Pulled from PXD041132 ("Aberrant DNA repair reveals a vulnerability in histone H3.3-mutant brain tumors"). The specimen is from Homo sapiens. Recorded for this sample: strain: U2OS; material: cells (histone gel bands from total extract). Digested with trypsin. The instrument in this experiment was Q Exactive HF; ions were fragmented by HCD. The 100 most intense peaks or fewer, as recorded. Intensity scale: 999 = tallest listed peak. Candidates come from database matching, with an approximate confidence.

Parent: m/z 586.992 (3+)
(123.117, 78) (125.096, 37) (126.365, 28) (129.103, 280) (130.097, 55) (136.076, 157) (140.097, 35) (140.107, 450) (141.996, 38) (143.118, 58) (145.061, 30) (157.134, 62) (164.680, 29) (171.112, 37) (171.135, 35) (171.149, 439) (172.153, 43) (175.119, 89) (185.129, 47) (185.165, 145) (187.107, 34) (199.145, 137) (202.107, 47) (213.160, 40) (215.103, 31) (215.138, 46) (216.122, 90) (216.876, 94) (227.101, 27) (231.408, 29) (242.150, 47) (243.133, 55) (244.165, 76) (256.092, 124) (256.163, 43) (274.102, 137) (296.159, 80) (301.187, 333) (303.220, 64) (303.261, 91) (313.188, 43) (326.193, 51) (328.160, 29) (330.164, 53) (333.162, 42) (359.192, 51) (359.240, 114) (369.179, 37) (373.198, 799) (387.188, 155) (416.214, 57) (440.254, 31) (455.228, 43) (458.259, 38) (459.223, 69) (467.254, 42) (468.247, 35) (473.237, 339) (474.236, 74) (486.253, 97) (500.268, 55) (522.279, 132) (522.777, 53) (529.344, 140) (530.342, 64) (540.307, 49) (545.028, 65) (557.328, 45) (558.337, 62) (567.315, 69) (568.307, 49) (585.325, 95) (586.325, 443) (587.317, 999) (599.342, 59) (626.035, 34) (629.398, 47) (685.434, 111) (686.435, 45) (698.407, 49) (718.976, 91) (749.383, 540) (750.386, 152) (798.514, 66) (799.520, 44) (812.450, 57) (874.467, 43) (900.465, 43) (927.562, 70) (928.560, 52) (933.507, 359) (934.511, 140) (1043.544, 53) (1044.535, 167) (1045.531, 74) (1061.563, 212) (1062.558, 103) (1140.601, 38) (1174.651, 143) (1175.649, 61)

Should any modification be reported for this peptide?
Yes, as follows: propionylation on K9.

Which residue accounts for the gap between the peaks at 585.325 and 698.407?
Difference 113.082, in line with leucine or isoleucine (L/I) (residue mass 113.084).

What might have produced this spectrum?
VVGSELIQK(+56.03)YLGDGPK
Estimated confidence: 0.90
Alternatives: -

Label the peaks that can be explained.
129.10 = y1-H2O; 136.08 = Imm-Y; 143.12 = internal LG-CO; 145.06 = internal GS; 171.11 = internal LG; 171.15 = a2; 172.15 = a2 13C; 199.15 = b2; 215.14 = internal EL-CO; 242.15 = internal IQ; 243.13 = internal EL; 244.17 = y2; 256.09 = internal GSE-H2O; 256.16 = b3; 274.10 = internal GSE; 301.19 = y3; 313.19 = internal QK(+56.03); 330.16 = internal SEL; 387.19 = internal GSEL; 416.21 = y4; 455.23 = y5-H2O; 458.26 = y8-H2O^2+; 467.25 = y8^2+; 473.24 = y5; 522.28 = y9-H2O^2+; 522.78 = y9-H2O^2+ 13C; 557.33 = a6; 567.32 = b6-H2O; 568.31 = y6-H2O; 585.33 = b6; 698.41 = b7; 749.38 = y7; 750.39 = y7 13C; 933.51 = y8; 934.51 = y8 13C; 1043.54 = y9-H2O; 1044.54 = y9-NH3; 1045.53 = y9-NH3 13C; 1061.56 = y9; 1062.56 = y9 13C; 1174.65 = y10; 1175.65 = y10 13C

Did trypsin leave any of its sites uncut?
Zero.

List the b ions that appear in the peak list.
b2, b3, b6 and b7.

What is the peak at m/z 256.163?
The ion b3 accounts for m/z 256.163: the first 3 residues (VVG), charge 1+.

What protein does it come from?
26S proteasome regulatory subunit 4 (PSMC1, P62191), residues 250 to 265.